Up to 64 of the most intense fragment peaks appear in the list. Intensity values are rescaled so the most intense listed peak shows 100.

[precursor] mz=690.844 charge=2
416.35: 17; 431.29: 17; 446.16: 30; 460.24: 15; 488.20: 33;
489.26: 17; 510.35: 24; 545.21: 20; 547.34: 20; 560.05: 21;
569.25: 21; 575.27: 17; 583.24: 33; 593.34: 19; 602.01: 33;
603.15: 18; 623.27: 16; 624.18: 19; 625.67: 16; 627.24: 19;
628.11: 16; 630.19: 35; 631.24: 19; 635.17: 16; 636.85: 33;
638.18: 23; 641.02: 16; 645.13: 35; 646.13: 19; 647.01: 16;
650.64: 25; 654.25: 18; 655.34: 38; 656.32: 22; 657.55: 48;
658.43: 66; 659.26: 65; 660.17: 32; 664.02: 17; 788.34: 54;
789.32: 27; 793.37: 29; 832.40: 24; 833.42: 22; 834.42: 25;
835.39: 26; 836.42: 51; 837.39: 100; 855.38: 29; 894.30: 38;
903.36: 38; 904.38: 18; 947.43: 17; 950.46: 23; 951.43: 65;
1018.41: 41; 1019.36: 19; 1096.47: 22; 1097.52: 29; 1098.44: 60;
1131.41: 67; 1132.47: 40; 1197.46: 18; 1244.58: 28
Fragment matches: 545.21 = y4; 788.34 = y6 +WG; 903.36 = y7 +D; 1018.41 = y8 +D; 1131.41 = y9 +L; 1244.58 = y10 +I; 593.34 = b5; 836.42 = b7 +WG; 460.24 = b4-18; 575.27 = b5-18; 947.43 = b8-18; 789.32 = y6 isotope; 904.38 = y7 isotope; 1019.36 = y8 isotope; 1132.47 = y9 isotope
Call: K[Label:13C(6)15N(2)]ILDDWGETC[Carbamidomethyl]K[Label:13C(6)15N(2)]
Assignment confidence: 99%
Modified residues: a heavy SILAC label on K1, carbamidomethylation on C10 and a heavy SILAC label on K11; Chemical formula: C47[13C]12H93N11[15N]4O20S; Backbone bonds with an ion: 6 of 10; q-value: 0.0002; Measured neutral mass: 1379.673 Da; Order taken from the database: W6-G7, E8-K11

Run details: Sample source (organism): Homo sapiens. The sample: strain: RPE-1; material: cell lysate; extract: GFP nanotrap immunoprecipitation; silac channels: GFP (light), GFP-SNX3 (medium), GFP-SNX12 (heavy). The sample was digested using trypsin. Note that the data were acquired on LTQ Orbitrap Velos with CID fragmentation. Fragment tolerance: 0.5 m/z.